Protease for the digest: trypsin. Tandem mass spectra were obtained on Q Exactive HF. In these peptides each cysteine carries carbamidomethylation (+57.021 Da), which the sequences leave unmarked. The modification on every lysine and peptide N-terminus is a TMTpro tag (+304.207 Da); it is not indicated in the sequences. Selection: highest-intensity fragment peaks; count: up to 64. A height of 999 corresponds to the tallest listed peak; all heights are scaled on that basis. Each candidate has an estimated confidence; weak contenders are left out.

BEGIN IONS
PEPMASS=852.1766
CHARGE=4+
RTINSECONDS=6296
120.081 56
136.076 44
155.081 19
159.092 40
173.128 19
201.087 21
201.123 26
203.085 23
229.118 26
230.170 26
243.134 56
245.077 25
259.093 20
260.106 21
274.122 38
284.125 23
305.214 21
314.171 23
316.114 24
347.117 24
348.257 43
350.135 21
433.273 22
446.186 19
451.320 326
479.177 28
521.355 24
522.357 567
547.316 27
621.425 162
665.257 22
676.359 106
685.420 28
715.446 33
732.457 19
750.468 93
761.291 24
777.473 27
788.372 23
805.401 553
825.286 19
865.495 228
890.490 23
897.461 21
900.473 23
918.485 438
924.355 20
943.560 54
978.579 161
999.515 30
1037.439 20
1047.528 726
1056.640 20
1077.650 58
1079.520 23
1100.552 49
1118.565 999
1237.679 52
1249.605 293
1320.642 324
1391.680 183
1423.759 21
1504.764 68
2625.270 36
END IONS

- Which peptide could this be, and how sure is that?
  QNEEIEAMAAIYGEEWCVIDEVAK
ID confidence: near certain, 99%

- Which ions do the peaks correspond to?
  136.076 immonium Y, 159.092 immonium W, 201.087 int EA, 201.123 int ID-CO, 203.085 int AM, 229.118 int ID, 243.134 int EI, 245.077 int DE, 259.093 int EE, 260.106 int CV, 274.122 int AMA, 305.214 whole tag, 314.171 int IEA, 316.114 int GEE, 347.117 int WC, 350.135 int YGE, 433.273 b1, 446.186 int WCV, 451.320 y1, 479.177 int YGEE, 522.357 y2, 547.316 b2, 621.425 y3, 676.359 b3, 732.457 y4-H2O, 750.468 y4, 788.372 b4-NH3, 805.401 b4, 865.495 y5, 890.490 a5, 900.473 b5-H2O, 918.485 b5, 978.579 y6, 1047.528 b6, 1077.650 y7, 1100.552 b7-H2O, 1118.565 b7, 1237.679 y8, 1249.605 b8, 1320.642 b9, 1391.680 b10, 1423.759 y9, 1504.764 b11

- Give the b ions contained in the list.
  b1, b2, b3, b4, b5, b6, b7, b8, b9, b10 and b11.

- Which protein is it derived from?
  Protein IMPACT (Impact, Q5GFD9), residues 12 to 35.